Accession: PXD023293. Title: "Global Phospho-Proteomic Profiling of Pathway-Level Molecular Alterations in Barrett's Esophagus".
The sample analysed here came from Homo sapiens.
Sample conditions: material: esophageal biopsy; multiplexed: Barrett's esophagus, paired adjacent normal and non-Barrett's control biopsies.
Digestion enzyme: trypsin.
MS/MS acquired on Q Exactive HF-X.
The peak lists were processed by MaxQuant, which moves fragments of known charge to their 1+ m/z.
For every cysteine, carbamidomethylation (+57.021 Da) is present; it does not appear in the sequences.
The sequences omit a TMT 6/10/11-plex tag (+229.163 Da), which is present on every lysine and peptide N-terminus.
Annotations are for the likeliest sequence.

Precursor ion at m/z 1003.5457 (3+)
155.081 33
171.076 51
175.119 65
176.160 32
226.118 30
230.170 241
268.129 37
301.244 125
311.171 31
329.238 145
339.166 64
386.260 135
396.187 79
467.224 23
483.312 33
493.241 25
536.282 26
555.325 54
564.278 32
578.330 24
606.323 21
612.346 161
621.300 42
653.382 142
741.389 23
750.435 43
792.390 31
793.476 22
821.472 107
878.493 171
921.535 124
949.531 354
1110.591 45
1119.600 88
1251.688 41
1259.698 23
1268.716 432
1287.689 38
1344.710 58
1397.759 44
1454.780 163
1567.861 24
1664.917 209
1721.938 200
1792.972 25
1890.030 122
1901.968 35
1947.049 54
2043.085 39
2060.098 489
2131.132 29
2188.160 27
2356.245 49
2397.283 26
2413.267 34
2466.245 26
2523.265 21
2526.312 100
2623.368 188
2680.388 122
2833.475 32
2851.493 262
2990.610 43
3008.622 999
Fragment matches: y1 +R 175.119, y5 555.325, y6 +G 612.346, y7 +E 741.389, y10 +P(ox)GK 1268.716, y11 +E 1397.759, y12 +G 1454.780, y13 +L 1567.861, y14 +P 1664.917, y15 +G 1721.938, y16 +A 1792.972, y17 +P 1890.030, y18 +G 1947.049, y19 +P(ox) 2060.098, y20 +A 2131.132, y21 +G 2188.160, y23 +PA 2356.245, y24 +G 2413.267, y25 +P(ox) 2526.312, y26 +P 2623.368, y27 +G 2680.388, b1 +V 329.238, b2 +G 386.260, b3 +P 483.312, b5 +P(ox)G 653.382, b6 +P 750.435, b7 +A 821.472, b8 +G 878.493, b9 +A 949.531, b11 +P(ox)G 1119.600, b13 +PA 1287.689, b14 +G 1344.710, b22 2397.283, y10-NH3 1251.688, y19-NH3 2043.085, a1 301.244, a7 793.476, a9 921.535, a13 1259.698, precursor 3008.622, GP internal 155.081, P(ox)G internal 171.076, GPA internal 226.118, GPP(ox) internal 268.129, P(ox)GPA internal 339.166, P(ox)GPAG internal 396.187, P(ox)GPAGA internal 467.224, PP(ox)GPAG internal 493.241, tag ion 230.170
Putative peptide: VGPP(ox)GPAGAP(ox)GPAGPLGEP(ox)GKEGPP(ox)GLR, probability 70%
Precursor neutral mass: 3007.615 Da